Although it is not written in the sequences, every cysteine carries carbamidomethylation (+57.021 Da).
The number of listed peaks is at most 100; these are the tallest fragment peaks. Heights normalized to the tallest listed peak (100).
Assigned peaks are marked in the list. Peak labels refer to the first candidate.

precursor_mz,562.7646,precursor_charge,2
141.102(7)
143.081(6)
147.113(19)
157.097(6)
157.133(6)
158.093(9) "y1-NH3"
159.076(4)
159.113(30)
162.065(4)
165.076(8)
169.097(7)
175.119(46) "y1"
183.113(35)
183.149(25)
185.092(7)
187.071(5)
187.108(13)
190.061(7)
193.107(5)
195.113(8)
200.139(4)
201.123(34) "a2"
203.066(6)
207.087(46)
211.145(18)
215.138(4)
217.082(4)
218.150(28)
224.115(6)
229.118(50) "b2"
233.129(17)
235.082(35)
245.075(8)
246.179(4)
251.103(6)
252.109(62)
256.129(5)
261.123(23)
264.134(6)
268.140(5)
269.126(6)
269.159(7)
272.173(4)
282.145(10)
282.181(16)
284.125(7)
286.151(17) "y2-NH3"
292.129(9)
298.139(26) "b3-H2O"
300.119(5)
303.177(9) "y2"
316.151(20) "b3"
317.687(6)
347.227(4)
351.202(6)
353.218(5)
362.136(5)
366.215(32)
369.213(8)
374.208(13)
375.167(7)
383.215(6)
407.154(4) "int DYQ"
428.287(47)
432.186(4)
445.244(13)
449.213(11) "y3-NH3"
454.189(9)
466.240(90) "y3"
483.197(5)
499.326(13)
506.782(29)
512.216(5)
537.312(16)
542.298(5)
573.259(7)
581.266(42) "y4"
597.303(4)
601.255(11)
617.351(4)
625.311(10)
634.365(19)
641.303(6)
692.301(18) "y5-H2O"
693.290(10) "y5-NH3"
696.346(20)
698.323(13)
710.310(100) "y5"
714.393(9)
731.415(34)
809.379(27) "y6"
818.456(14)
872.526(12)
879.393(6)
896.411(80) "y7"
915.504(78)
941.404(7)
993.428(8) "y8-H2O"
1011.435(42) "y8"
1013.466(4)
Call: LDSVEDYQR (prob. 0.99)
Modified residues: none; Monoisotopic mass: 1123.5146 Da; Explained intensity: 38%; Cleavages seen: 8 of 8; Protein's organism: Madurella mycetomatis; Neutral mass: 1123.515 Da; Specificity: one end was not made by the enzyme

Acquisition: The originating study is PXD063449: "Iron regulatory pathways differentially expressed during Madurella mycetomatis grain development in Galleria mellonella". Species of origin: Madurella mycetomatis. Sample conditions: strain: MM55; material: mycelia; treatment: iron limitation; time: 7 days; medium: iron-deplete yeast nitrogen base with glucose and glutamine, pH 6.5; extract: SDS lysate, FASP tryptic digest. Cleaved with trypsin. For these measurements the instrument was Q Exactive and fragmentation was done by HCD.